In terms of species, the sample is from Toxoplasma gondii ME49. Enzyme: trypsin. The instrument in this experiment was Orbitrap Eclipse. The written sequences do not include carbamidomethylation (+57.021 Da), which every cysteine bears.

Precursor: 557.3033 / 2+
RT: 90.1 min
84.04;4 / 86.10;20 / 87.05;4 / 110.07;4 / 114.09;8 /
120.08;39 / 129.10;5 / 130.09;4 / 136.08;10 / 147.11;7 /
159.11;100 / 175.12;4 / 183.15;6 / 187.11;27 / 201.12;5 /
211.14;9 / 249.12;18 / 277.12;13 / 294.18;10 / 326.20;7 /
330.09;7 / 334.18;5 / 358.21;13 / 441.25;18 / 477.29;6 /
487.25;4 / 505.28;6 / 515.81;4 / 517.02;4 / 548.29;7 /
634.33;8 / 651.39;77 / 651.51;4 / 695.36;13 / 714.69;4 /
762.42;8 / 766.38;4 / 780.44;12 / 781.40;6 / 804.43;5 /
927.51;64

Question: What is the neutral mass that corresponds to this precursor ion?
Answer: 1112.592 Da; that is (m/z − 1.00728) times 2.

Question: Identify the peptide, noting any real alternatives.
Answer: SVFEPLFFK
Chance of being right: 0.99

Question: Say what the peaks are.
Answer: 84.04 imm. E-H2O, 86.10 imm. L/I, 120.08 imm. F, 129.10 y1-H2O, 130.09 y1-NH3, 147.11 y1, 159.11 a2, 183.15 internal PL-CO, 187.11 b2, 211.14 internal PL, 249.12 internal FE-CO, 277.12 internal FE, 294.18 y2, 326.20 y5 2+, 334.18 b3, 358.21 internal PLF, 441.25 y3, 505.28 y8-NH3 2+, 651.39 y5, 762.42 y6-H2O, 780.44 y6, 927.51 y7

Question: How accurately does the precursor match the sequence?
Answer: m/z (calc) = 557.3026; error = +1.3 ppm.

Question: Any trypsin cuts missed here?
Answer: The peptide contains none.

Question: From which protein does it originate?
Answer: Transmembrane protein (TGME49_205360, S8GDT3), residues 2288 to 2296.

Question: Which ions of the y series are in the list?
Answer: y1, y2, y3, y5, y6 and y7.